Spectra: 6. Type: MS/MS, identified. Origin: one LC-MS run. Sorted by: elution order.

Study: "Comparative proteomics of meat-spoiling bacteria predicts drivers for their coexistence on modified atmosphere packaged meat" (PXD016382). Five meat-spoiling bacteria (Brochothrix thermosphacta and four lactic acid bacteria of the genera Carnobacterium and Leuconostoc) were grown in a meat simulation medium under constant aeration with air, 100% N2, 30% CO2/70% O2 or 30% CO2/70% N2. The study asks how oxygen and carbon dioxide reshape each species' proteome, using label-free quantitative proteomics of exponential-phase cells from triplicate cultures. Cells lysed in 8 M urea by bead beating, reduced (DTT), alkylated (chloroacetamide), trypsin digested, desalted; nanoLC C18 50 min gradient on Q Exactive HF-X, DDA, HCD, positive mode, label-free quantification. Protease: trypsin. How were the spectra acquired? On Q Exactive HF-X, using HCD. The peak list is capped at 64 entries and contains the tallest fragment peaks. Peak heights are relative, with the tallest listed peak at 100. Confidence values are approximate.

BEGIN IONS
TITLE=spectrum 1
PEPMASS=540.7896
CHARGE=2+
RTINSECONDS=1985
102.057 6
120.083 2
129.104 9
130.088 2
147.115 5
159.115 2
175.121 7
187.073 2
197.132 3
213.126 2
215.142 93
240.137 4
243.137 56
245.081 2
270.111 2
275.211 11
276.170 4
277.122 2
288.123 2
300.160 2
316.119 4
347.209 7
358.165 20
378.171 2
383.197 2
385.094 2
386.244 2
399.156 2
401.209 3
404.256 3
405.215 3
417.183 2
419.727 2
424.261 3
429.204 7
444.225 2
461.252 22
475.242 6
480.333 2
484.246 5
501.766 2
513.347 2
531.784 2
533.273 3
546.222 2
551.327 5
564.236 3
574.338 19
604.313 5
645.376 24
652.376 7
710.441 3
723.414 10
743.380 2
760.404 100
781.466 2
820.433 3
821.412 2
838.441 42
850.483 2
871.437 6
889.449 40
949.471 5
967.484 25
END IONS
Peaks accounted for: y1 (147.12), y2 (275.21), y3 (404.26), y4 (551.33), y4^2 (276.17), y5 (652.38), y6 (723.41), y7 (838.44), y7^2 (419.73), y8 (967.48), y8^2 (484.25), b2 (243.14), b3 (358.17), b4 (429.20), y1-H2O (129.10), y1-NH3 (130.09), y3-H2O (386.24), y7-H2O (820.43), y7-NH3 (821.41), y8-H2O (949.47), y8-H2O^2 (475.24), a2 (215.14), a4 (401.21), precursor-H2O^2 (531.78), internal-DA (187.07), internal-ED (245.08), internal-DAT-H2O (270.11), internal-FE (277.12), internal-DAT (288.12), internal-EDA (316.12), internal-TFE (378.17), internal-FEK (405.22), Imm-E (102.06), Imm-F (120.08)
What it could be:
  IEDATFEKK 0.99

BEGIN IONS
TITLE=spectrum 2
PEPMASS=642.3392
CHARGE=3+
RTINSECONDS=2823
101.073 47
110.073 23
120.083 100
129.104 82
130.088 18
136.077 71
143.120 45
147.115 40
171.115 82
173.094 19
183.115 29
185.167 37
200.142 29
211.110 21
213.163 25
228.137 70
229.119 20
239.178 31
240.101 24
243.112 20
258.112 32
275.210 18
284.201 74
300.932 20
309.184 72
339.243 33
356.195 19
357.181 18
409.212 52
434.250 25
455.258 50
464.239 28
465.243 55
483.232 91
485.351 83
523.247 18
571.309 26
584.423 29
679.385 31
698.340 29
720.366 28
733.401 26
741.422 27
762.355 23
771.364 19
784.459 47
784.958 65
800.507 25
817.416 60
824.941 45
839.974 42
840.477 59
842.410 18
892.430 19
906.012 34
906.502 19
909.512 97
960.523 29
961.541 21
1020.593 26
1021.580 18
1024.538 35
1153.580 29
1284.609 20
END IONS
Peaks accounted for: y1 (147.12), y4 (434.25), y5 (571.31), y7 (741.42), y9 (909.51), y9^2 (455.26), y10 (1024.54), y11 (1153.58), y14^2 (771.36), b2 (171.12), b3 (284.20), y1-H2O (129.10), y1-NH3 (130.09), y14-H2O^2 (762.36), a2 (143.12), internal-VEQ (357.18), Imm-Q (101.07), Imm-H (110.07)
What it could be:
  VAIVEQMEDPAVAHGMVK isolated at M+1 0.99

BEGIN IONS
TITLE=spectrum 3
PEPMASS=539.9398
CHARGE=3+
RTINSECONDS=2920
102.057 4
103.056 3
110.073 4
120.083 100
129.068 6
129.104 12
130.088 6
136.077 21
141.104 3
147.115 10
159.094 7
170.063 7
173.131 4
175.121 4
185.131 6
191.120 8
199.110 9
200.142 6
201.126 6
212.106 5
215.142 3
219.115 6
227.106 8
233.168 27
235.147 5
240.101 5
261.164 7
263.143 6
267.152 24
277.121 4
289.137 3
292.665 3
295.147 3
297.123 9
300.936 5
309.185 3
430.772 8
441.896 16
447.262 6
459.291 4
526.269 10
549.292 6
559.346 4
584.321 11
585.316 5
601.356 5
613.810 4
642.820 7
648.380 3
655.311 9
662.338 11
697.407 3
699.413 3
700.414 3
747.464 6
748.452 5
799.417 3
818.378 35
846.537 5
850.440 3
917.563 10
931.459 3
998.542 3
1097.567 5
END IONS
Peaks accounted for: y1 (147.12), y5 (447.26), y6 (584.32), y6^2 (292.67), y7 (697.41), y11 (1097.57), y11^2 (549.29), y12^2 (613.81), y13^2 (662.34), y13^3 (441.90), b2 (295.15), y1-H2O (129.10), y1-NH3 (130.09), y2-H2O (200.14), y2-NH3 (201.13), a2 (267.15), Imm-E (102.06), Imm-H (110.07), Imm-F (120.08)
What it could be:
  FFPEGN[+0.9840]DLIHATGAK 0.95

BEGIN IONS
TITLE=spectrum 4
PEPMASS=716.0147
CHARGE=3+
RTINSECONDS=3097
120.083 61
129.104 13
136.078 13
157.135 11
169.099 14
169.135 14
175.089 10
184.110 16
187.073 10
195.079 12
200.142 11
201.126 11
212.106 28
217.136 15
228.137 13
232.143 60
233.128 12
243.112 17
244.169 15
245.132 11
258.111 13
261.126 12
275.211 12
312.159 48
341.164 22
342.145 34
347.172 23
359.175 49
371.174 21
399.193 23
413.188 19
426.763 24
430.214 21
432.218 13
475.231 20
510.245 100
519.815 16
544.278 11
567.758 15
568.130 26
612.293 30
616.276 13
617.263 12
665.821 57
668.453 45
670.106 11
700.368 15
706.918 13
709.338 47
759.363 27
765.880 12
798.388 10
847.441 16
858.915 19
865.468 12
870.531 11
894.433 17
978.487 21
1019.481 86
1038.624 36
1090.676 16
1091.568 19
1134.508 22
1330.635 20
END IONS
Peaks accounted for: y2 (232.14), y3 (347.17), y4 (475.23), y5 (612.29), y6 (759.36), y8 (1019.48), y8^2 (510.25), y9 (1134.51), y9^2 (567.76), y11 (1330.64), y11^2 (665.82), y12^2 (709.34), y13^2 (765.88), y15^2 (858.92), y16^2 (894.43), b2 (212.11), b3 (359.18), b4 (430.21), b6 (616.28), b2-NH3 (195.08), b3-H2O (341.16), b4-NH3 (413.19), b8-H2O (798.39), a2 (184.11), internal-GE (187.07), internal-IS (201.13), internal-PF-CO (217.14), internal-PF (245.13), internal-AGE (258.11), internal-PY (261.13), internal-PVD (312.16), internal-SPVD (399.19), Imm-F (120.08), Imm-Y (136.08)
What it could be:
  NPFAGEISPVDPYFHQN[+0.9840]GR 0.98

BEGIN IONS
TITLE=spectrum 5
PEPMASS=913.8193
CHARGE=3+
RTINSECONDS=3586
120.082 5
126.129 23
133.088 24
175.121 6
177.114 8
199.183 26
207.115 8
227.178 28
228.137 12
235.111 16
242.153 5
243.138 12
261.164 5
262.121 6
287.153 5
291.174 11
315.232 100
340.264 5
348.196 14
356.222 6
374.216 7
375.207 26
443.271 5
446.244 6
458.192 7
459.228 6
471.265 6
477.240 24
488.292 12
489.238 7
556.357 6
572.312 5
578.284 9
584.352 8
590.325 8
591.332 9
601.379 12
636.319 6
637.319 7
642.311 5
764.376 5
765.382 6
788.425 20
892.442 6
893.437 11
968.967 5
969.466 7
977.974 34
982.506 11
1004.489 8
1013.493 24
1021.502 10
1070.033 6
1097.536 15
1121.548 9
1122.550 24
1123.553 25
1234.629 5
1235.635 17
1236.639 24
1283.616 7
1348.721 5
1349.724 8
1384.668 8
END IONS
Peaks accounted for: y4 (477.24), y5 (578.28), y7 (788.43), y9 (982.51), y10 (1097.54), y11 (1283.62), y11^2 (642.31), y12 (1384.67), y18^2 (977.97), y19^2 (1013.49), y20^2 (1070.03), b2 (227.18), b3 (340.26), b5 (601.38), y4-H2O (459.23), y18-H2O^2 (968.97), y18-NH3^2 (969.47), y19-H2O^2 (1004.49), b5-NH3 (584.35), a2 (199.18), internal-LNF (375.21), internal-NFIA (446.24), internal-PTSGD (458.19), internal-ILNF (488.29), Imm-F (120.08)
What it could be:
  LILNFIAPTSGDITWN[+0.9840]GHPITQSDK 0.90

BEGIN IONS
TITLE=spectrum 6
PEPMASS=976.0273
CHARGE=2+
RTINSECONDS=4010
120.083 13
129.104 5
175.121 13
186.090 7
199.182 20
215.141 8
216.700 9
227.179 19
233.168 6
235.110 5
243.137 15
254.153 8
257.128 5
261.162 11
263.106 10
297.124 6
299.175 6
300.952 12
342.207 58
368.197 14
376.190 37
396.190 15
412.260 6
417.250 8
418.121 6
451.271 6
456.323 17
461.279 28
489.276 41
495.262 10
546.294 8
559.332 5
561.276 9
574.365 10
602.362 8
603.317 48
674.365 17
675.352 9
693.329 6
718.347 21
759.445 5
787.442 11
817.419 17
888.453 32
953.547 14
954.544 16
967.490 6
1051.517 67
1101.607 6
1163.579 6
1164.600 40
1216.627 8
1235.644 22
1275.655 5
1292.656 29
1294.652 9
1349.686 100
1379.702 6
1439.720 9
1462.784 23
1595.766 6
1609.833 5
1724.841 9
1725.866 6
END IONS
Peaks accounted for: y1 (175.12), y3 (417.25), y4 (546.29), y5 (603.32), y6 (718.35), y7 (817.42), y8 (888.45), y9 (1051.52), y10 (1164.60), y11 (1235.64), y12 (1292.66), y13 (1349.69), y13^2 (675.35), y14 (1462.78), y15 (1609.83), b2 (227.18), b3 (342.21), b4 (489.28), b5 (602.36), b8 (787.44), a2 (199.18), a4 (461.28), a5 (574.37), a8 (759.45), internal-GGA (186.09), internal-EI-CO (215.14), internal-FL-CO (233.17), internal-YA (235.11), internal-EI (243.14), internal-FL (261.16), internal-DF (263.11), internal-LGGA (299.18), internal-LDF (376.19), Imm-F (120.08)
What it could be:
  ILDFLGGAIYAVN[+0.9840]GEIER 0.99